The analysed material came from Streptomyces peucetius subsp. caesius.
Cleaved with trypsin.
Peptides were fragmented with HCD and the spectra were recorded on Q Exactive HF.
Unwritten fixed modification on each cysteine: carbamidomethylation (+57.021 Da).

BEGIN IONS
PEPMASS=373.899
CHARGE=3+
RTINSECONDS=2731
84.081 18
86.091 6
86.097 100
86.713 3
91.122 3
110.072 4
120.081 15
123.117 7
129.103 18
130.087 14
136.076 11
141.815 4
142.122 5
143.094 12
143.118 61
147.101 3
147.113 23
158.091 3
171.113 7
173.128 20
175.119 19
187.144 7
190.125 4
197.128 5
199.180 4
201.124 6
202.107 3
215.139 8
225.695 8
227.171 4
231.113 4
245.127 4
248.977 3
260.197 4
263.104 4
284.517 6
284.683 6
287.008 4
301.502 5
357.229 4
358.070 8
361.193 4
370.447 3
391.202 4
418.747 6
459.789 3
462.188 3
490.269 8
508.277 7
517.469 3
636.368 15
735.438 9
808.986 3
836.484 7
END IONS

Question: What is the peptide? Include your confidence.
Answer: GLITVKDFVK - 99%

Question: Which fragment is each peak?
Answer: 147.113 y1+, 197.128 y3++, 508.277 y4+, 636.368 y5+, 735.438 y6+, 836.484 y7+, 418.747 y7++, 171.113 b2+, 129.103 y1-H2O+, 130.087 y1-NH3+, 490.269 y4-H2O+, 143.118 a2+, 173.128 internal TV-CO, 187.144 internal IT-CO, 201.124 internal TV, 215.139 internal IT, 263.104 internal DF, 84.081 K-NH3 immonium, 86.097 L/I immonium, 120.081 F immonium

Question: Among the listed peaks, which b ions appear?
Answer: b2.

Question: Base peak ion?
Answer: Assignment for m/z 86.097: L/I immonium, i.e. the immonium ion of leucine or isoleucine.

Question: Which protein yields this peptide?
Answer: Inosine-5'-monophosphate dehydrogenase (guaB, A0ABY6IA49), residues 200 to 209.

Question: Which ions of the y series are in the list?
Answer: y1, y3, y4, y5, y6 and y7.